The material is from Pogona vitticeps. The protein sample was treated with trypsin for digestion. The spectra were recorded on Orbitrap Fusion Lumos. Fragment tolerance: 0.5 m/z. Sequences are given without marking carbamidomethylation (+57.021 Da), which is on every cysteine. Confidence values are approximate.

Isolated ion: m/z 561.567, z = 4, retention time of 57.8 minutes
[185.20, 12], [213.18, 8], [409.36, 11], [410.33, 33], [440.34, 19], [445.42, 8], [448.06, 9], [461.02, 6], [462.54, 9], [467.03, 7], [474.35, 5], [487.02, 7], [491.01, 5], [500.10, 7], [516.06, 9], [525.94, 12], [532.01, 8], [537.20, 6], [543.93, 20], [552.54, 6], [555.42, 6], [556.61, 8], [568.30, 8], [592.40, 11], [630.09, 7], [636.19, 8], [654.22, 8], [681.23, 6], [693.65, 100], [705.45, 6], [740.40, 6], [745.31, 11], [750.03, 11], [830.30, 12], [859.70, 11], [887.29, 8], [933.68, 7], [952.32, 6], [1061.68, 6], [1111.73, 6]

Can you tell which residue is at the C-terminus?
Residue: lysine (K).

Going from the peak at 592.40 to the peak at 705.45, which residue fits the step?
The spacing comes out at 113.05. That corresponds to leucine or isoleucine (L/I), residue mass 113.08.

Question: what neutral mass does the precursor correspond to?
2242.239 Da, found by subtracting 1.00728 from the m/z and multiplying the difference by 4.

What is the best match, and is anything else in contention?
VLEENCIPQVKDIIFAVKK
Reliability: firm

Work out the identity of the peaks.
  445.42 y4+
  592.40 y5+
  705.45 y6+
  933.68 y8+
  1061.68 y9+
  693.65 y12++
  750.03 y13++
  830.30 y14++
  887.29 y15++
  213.18 b2+
  745.31 b6+
  636.19 y11-H2O++
  568.30 b5-NH3+
  185.20 a2+